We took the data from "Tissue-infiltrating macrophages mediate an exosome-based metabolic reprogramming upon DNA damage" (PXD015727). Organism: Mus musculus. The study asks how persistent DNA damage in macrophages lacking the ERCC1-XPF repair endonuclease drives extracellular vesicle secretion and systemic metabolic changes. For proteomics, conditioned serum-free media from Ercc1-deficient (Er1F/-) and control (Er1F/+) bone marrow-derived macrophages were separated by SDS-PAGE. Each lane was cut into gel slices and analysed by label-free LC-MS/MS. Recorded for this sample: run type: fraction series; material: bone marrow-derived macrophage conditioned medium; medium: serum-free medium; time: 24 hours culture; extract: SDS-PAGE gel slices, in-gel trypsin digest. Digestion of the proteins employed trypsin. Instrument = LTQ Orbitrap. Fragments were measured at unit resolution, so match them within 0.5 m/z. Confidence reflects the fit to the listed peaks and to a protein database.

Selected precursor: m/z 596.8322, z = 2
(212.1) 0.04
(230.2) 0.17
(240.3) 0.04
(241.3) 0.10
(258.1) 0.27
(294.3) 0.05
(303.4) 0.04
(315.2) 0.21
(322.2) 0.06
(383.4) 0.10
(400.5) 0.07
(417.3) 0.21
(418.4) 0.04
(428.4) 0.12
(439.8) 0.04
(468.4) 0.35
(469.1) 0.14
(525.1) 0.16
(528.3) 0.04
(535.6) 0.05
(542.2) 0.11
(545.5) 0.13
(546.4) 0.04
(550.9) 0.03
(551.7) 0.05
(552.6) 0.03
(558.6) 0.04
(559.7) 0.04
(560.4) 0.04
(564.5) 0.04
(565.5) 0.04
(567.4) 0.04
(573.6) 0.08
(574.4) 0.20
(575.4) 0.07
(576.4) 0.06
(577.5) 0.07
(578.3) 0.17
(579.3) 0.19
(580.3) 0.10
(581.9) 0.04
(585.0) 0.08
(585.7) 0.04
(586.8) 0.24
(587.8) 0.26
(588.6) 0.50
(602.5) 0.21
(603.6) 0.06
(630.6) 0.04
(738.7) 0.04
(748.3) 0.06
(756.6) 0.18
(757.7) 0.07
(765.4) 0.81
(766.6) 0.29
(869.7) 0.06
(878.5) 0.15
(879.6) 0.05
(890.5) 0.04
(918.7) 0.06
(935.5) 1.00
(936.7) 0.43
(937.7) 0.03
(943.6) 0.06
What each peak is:
- 303.4: y2 +QR
- 417.3: y3 +N
- 545.5: y4 +K
- 602.5: y5 +G
- 765.4: y6 +Y
- 383.4: y6^2
- 878.5: y7 +L
- 935.5: y8 +G
- 468.4: y8^2
- 525.1: y9^2 +L
- 258.1: b2 +(cam)-SL
- 315.2: b3 +G
- 428.4: b4 +L
- 890.5: b8
- 528.3: y4-17
- 230.2: a2
- 587.8: parent-18^2
- 418.4: y3 M+1
- 546.4: y4 M+1
- 603.6: y5 M+1
- 766.6: y6 M+1
- 879.6: y7 M+1
- 936.7: y8 M+1
Assignment: (cam)-SLGLYGKNQR (more likely than not)
Neutral mass: 1191.650 Da